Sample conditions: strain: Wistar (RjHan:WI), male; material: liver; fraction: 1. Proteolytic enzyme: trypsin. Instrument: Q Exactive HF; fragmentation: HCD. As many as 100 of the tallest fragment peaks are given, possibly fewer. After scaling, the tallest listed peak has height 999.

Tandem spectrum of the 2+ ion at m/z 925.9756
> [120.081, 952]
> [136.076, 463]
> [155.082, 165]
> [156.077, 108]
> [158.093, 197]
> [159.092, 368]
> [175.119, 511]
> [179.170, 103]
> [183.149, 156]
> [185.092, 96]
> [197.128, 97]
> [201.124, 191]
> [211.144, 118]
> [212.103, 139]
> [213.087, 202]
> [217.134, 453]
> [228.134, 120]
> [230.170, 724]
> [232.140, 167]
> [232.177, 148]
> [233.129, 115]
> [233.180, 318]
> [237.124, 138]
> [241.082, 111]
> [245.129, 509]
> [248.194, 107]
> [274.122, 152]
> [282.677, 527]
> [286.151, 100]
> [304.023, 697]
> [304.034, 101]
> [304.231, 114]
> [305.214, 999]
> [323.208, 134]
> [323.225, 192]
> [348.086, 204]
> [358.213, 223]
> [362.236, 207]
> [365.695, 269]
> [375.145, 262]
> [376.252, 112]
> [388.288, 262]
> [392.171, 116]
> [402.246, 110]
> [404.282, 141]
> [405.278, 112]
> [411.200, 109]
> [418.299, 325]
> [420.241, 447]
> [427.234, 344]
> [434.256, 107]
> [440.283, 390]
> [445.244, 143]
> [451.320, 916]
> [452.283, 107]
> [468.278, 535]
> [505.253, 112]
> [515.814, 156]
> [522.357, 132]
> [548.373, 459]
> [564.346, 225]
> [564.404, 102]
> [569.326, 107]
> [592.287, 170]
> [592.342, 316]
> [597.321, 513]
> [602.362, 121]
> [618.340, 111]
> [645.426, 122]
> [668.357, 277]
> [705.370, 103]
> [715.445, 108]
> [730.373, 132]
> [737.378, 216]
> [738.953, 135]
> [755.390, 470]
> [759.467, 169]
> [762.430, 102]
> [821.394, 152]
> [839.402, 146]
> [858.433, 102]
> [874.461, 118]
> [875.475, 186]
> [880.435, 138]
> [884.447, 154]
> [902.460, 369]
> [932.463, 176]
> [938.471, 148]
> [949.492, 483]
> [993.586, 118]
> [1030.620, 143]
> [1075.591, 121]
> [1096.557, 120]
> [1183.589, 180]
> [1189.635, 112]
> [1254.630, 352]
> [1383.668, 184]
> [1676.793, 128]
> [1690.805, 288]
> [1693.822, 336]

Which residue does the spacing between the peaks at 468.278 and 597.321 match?
A difference of 129.043 is observed; it matches glutamate (E), residue mass 129.043.

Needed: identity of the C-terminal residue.
Arginine (R)

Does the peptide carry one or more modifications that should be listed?
Yes. Modification entry: a TMTpro tag on the N-terminus and carbamidomethylation on C11.

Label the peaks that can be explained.
- 175.119: y(1) +R
- 232.140: y(2) +G
- 392.171: y(3) +C(cam)
- 505.253: y(4) +L
- 592.287: y(5) +S
- 705.370: y(6) +L
- 949.492: y(8) +PF
- 1096.557: y(9) +F
- 1183.589: y(10) +S
- 1254.630: y(11) +A
- 1383.668: y(12) +E
- 468.278: b(1) +(tmtpro)-Y
- 597.321: b(2) +E
- 668.357: b(3) +A
- 755.390: b(4) +S
- 902.460: b(5) +F
- 158.093: y(1)-NH3
- 375.145: y(3)-NH3
- 932.463: y(8)-NH3
- 737.378: b(4)-H2O
- 884.447: b(5)-H2O
- 440.283: a(1)
- 569.326: a(2)
- 874.461: a(5)
- 358.213: internal PFL
- 445.244: internal PFLS
- 120.081: immonium F
- 136.076: immonium Y
- 305.214: tag ion

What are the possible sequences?
(tmtpro)-YEASFPFLSLC(cam)GR (almost certain, 99%)

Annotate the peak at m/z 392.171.
m/z 392.171: y(3), the last 3 residues (CGR), charge 1+.

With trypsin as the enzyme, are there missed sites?
No site was missed.

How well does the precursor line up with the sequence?
m/z (calc) = 925.9751; error = +0.5 ppm.